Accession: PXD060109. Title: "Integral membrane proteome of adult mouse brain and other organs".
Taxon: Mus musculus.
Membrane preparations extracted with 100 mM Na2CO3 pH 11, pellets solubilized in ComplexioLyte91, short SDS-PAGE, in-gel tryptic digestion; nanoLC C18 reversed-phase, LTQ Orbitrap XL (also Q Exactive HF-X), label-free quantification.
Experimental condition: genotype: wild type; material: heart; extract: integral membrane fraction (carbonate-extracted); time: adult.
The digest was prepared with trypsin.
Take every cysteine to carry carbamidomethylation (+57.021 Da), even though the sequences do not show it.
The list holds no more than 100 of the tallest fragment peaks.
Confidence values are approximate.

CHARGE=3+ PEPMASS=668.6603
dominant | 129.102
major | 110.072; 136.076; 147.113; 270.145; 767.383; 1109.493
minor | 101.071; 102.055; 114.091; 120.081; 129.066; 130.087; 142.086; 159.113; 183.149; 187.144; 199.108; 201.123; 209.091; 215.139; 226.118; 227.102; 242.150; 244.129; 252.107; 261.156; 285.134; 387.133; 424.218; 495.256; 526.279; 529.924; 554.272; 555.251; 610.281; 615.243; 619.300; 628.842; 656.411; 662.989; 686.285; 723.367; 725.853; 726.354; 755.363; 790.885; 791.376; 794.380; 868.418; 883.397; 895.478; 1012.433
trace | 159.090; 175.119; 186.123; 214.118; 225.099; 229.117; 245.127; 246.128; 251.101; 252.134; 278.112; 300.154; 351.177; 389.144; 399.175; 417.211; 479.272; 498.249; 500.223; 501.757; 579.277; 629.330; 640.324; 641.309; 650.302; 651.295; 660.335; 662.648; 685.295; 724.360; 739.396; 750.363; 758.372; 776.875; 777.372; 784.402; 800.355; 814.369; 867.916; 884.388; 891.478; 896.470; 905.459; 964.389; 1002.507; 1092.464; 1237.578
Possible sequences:
1) (+27.99)-LQFHNVKPECLDAYNK (85%)
2) something unlisted (15%)
Mods: formylation on the N-terminus | Formula: C89H134N24O27S | Calculated monoisotopic mass: 2002.9571 Da | Mass error: +1.0 ppm | Protein: Protein NipSnap homolog 2 (Nipsnap2, O55126) | Observed mass: 2002.959 Da | Residues the ladder does not order: N5-V6
Ions assigned: y1 147.11; y2 261.16; y3 424.22; y4 495.26; y5 610.28; y6 723.37; y7 883.40; y8 1012.43; y9 1109.49; y9 2+ 555.25; y10 1237.58; y10 2+ 619.30; y12 2+ 725.85; y13 2+ 794.38; y13 3+ 529.92; y14 2+ 867.92; b1 142.09; b2 270.15; b3 417.21; b4 554.27; b6 767.38; b7 895.48; b10 2+ 641.31; b12 2+ 755.36; b13 2+ 790.89; y1-H2O 129.10; y1-NH3 130.09; y2-NH3 244.13; y9-NH3 1092.46; b2-H2O 252.13; b5-H2O 650.30; b6-NH3 750.36; a1 114.09; a2 242.15; a4 526.28; p-NH3 3+ 662.99; int(NV-CO) 186.12; int(PE-CO) 199.11; int(LD-CO) 201.12; int(PE-H2O) 209.09; int(NV) 214.12; int(PE) 227.10; int(LD) 229.12; int(HN) 252.11; int(YN) 278.11; int(FH) 285.13; int(LDA) 300.15; int(HNV) 351.18; int(PEC) 387.13; int(FHN) 399.18; int(HNVK) 479.27; int(FHNV) 498.25; int(PECLD) 615.24; int(PECLDA) 686.29; imm(Q) 101.07; imm(E) 102.06; imm(H) 110.07; imm(F) 120.08; imm(Y) 136.08; y12 2+ isotope 726.35; y14 2+ isotope 868.42